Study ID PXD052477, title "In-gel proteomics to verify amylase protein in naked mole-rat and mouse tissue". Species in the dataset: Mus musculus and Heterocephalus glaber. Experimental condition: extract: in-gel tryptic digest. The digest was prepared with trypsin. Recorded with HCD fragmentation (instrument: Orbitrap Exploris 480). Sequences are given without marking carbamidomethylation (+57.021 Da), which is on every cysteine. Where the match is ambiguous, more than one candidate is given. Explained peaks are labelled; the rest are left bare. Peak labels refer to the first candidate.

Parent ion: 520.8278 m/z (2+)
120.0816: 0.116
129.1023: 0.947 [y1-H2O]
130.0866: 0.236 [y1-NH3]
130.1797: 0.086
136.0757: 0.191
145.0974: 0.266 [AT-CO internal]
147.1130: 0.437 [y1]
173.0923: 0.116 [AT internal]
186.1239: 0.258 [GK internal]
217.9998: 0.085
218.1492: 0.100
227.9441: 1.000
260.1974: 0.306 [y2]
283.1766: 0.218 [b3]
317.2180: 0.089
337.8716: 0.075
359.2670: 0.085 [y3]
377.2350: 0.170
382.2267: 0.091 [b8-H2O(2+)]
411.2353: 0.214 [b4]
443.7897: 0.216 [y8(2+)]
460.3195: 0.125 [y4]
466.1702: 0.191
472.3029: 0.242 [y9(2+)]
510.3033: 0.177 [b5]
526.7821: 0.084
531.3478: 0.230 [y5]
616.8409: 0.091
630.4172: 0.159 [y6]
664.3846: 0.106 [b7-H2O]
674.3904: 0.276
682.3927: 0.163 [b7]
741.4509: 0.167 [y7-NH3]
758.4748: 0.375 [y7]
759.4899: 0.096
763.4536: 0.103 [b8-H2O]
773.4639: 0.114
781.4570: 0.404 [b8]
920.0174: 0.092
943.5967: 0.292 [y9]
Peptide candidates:
* PGKQVATVIK (secure, 99%)
Modifications: none
Molecular formula: C47H85N13O13
Monoisotopic mass: 1039.6390 Da
Backbone bonds with an ion: 9 of 9
Protein's organism: Heterocephalus glaber
Peptide ends: one end was not made by the enzyme